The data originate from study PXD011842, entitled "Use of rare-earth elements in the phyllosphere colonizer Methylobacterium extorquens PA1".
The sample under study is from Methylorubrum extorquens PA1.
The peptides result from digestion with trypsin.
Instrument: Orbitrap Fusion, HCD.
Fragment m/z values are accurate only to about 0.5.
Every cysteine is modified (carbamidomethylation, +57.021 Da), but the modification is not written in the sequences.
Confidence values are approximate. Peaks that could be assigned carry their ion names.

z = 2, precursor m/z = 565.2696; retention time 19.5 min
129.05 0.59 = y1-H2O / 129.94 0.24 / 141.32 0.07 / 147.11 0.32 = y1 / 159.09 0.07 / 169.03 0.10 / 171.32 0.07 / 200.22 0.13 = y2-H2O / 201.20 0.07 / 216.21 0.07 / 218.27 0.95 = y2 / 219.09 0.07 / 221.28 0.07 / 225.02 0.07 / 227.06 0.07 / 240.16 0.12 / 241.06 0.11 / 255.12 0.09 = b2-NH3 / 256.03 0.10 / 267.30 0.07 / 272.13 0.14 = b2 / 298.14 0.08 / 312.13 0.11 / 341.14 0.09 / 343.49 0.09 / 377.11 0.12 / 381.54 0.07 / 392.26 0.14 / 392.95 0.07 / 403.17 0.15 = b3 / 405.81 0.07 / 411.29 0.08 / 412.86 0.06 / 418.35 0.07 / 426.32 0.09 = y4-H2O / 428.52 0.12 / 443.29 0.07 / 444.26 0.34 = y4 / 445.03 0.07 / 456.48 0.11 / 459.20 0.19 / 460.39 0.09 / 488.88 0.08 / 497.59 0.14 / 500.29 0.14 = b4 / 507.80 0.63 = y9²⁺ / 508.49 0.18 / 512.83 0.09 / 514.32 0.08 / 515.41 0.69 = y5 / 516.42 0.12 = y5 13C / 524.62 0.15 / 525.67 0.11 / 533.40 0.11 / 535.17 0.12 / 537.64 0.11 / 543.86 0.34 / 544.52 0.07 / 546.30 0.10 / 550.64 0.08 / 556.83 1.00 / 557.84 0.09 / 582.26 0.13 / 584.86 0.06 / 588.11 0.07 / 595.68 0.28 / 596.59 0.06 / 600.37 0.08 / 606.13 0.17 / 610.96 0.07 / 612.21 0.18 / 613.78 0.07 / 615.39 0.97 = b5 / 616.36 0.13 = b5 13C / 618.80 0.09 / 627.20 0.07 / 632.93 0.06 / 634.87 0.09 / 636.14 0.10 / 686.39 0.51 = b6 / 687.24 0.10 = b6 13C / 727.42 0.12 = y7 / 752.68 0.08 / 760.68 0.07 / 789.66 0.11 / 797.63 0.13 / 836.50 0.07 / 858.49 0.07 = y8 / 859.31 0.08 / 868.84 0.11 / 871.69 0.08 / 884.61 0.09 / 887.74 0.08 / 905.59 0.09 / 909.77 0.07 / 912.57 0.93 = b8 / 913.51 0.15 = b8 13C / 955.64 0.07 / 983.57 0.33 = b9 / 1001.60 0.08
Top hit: DRMPDAPEAK
Assignment confidence: 99%
Not ruled out: n/a
Modifications: none
Matched intensity: 47%
Backbone bonds with an ion: 8 of 9
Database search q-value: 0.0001
Precursor neutral mass: 1128.525 Da